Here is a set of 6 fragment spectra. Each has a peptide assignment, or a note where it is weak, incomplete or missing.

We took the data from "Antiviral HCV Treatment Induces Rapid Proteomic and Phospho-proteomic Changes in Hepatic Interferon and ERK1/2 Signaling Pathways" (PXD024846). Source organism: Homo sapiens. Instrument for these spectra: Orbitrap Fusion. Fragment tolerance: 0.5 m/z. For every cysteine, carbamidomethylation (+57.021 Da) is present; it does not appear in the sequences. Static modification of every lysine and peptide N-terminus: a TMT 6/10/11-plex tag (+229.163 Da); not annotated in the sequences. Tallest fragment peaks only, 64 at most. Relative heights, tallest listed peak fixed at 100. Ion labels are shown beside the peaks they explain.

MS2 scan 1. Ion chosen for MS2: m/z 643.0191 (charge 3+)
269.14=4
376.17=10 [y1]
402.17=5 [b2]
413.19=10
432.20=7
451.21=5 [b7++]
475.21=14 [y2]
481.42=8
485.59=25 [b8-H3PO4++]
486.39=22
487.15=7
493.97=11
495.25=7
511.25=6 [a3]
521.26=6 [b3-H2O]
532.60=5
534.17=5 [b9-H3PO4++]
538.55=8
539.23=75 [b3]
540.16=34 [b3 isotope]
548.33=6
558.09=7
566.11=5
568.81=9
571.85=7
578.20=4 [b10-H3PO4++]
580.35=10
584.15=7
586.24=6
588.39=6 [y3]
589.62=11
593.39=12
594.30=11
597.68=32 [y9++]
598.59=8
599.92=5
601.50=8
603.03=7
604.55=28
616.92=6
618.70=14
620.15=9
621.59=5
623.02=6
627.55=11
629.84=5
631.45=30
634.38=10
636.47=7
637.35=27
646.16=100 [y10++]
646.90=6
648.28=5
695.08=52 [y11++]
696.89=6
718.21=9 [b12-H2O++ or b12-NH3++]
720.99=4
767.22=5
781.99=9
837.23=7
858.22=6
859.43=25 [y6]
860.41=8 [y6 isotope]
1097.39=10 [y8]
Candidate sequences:
* ATHPPPAS[Phospho]PSSLVK 98%
Calculated monoisotopic mass: 1926.0382 Da
Protein: Regulator of G-protein signaling 14 (RGS14, O43566)
Taxon: Homo sapiens
Stretches of unproven order: A1-T2, P9-S11

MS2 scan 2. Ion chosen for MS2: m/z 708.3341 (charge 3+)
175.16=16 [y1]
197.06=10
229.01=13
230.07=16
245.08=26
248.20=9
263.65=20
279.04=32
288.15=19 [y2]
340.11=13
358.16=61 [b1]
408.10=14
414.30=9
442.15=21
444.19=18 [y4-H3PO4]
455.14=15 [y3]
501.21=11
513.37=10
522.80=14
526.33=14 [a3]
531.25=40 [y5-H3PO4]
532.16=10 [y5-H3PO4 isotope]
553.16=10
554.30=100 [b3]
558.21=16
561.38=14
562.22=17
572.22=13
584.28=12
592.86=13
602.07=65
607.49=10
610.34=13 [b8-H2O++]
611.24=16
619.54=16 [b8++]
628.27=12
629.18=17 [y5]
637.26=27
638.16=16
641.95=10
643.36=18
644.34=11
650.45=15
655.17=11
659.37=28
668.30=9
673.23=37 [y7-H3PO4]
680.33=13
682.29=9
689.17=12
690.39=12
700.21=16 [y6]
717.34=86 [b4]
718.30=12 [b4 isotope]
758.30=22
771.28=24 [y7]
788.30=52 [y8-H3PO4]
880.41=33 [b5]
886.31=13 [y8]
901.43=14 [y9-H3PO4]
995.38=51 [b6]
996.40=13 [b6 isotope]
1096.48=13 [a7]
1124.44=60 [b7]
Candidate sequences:
* QPVYYDELDAASSS[Phospho]LR 65%
* QPVYYDELDAASS[Phospho]SLR 30%
Protein: Pleckstrin homology domain-containing family A member 6 (PLEKHA6, Q9Y2H5)
Taxon: Homo sapiens

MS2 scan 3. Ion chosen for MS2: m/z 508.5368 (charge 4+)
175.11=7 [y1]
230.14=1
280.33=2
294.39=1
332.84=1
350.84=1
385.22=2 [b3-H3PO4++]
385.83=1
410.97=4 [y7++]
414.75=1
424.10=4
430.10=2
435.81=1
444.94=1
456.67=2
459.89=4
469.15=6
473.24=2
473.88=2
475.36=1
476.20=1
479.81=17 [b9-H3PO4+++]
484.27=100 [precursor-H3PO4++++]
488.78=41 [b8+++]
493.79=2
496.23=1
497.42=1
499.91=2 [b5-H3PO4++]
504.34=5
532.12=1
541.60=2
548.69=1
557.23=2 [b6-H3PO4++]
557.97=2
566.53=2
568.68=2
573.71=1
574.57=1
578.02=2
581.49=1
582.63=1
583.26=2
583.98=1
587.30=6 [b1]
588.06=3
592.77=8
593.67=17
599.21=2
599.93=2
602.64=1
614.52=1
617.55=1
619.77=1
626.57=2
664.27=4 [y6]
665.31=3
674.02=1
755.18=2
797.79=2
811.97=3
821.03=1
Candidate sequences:
* KLS[Phospho]TQDRPAAIHR 85%
* KLST[Phospho]QDRPAAIHR 15%
Calculated monoisotopic mass: 2030.1192 Da
Protein: Protein cordon-bleu (COBL, O75128)
Taxon: Homo sapiens
Stretches of unproven order: L2-D6, A9-H12

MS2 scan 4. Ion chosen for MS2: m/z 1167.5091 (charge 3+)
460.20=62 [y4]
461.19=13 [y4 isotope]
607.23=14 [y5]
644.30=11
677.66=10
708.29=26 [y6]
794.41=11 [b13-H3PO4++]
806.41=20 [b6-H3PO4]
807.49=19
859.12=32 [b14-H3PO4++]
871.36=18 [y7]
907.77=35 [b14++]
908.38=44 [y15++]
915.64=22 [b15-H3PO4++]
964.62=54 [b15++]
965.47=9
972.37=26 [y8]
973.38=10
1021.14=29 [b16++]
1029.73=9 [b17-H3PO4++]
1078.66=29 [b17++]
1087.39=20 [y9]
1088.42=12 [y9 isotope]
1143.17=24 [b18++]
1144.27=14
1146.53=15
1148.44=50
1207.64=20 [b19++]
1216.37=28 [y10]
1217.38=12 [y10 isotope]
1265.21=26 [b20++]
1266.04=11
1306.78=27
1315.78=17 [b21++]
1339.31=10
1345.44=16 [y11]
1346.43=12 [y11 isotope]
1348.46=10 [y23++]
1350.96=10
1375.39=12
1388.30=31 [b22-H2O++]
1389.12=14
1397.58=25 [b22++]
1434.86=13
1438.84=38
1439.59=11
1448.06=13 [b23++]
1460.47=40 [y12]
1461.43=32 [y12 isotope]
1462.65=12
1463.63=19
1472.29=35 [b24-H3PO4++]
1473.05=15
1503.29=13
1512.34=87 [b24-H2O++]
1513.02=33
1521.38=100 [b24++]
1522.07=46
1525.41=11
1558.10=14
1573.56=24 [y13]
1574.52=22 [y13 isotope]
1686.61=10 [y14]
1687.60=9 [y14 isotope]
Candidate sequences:
* THAVS[Phospho]VSETDDYAEIIDEEDTYTM[Oxidation]PSTR 40%
* THAVSVS[Phospho]ETDDYAEIIDEEDTYTM[Oxidation]PSTR 30%
* T[Phospho]HAVSVSETDDYAEIIDEEDTYTM[Oxidation]PSTR 20%
* THAVSVSET[Phospho]DDYAEIIDEEDTYTM[Oxidation]PSTR 10%
Protein: Focal adhesion kinase 1 (PTK2, Q05397)
Taxon: Homo sapiens

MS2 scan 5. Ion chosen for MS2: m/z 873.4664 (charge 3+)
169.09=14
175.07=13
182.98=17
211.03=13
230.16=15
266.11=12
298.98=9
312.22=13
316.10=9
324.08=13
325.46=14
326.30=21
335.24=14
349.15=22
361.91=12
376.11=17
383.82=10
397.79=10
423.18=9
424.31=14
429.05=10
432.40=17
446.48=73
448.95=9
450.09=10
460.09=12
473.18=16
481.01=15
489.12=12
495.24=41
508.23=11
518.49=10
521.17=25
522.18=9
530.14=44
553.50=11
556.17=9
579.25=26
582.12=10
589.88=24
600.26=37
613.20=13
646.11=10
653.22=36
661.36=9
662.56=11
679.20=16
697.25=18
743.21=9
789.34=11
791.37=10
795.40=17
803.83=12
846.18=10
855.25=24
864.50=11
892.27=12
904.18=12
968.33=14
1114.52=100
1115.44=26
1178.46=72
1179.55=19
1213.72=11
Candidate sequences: none found

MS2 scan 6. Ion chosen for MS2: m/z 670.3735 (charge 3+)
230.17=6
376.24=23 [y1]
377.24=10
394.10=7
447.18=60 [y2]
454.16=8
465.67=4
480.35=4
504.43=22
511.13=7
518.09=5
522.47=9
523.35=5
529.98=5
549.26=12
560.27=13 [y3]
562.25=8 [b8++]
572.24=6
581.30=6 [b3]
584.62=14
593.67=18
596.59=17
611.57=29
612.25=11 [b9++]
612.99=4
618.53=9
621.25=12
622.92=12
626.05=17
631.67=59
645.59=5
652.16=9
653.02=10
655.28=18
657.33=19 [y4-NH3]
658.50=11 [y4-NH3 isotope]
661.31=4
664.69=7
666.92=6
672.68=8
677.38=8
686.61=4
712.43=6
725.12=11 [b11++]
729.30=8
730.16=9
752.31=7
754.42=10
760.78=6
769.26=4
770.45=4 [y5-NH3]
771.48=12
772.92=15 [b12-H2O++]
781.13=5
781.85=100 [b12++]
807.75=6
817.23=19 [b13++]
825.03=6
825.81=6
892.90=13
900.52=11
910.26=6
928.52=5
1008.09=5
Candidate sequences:
* VAT[Phospho]QAVEDVLNIAK 99%
Calculated monoisotopic mass: 2008.1012 Da
Protein: NAD kinase 2, mitochondrial (NADK2, Q4G0N4)
Taxon: Homo sapiens
Stretches of unproven order: V1-T3, Q4-D8, L10-N11